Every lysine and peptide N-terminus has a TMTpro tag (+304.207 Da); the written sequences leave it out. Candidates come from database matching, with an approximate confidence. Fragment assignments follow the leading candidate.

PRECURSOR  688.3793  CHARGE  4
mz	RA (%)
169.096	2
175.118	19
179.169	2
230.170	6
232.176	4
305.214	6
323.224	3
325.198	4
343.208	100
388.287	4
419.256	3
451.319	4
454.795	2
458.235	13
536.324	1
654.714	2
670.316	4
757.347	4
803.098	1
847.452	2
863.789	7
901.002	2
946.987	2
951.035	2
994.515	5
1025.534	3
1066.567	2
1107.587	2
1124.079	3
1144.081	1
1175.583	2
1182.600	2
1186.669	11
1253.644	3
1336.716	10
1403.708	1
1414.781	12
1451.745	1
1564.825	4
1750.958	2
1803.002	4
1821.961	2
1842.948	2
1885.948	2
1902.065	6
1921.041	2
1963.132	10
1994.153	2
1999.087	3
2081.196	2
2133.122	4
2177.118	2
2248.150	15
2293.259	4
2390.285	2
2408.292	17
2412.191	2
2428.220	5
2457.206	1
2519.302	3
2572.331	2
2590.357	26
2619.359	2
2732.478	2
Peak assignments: 169.096 int. PA; 175.118 y1; 305.214 whole tag; 325.198 y3-18; 343.208 y3; 419.256 b1; 454.795 b3^2; 458.235 y4; 536.324 b4^2; 670.316 y6; 757.347 y7; 1186.669 b5; 1336.716 y9; 1414.781 b7; 1451.745 y10; 1564.825 y11; 1994.153 b9; 2081.196 b10; 2293.259 b12; 2390.285 b13-18; 2408.292 b13
First choice: NGKYDLDFKSPDDPAR
Confidence: firm
Molecular formula: C104[13C]21H195N25[15N]6O37; Monoisotopic mass: 2749.4857 Da; Error: +0.9 ppm; Backbone bonds with an ion: 11 of 15; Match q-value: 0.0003; Organism: Mus musculus; Order not shown by the fragments: G2-K3, F8-K9, P11-D12, P14-A15

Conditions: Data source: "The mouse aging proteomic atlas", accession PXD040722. The sample was sourced from Mus musculus. The sample: strain: C57BL/6J; genotype: wild type; mixed in run: ages 6, 15, 24 and 30 months. Protease for the digest: trypsin. MS instrument: Orbitrap Fusion Lumos.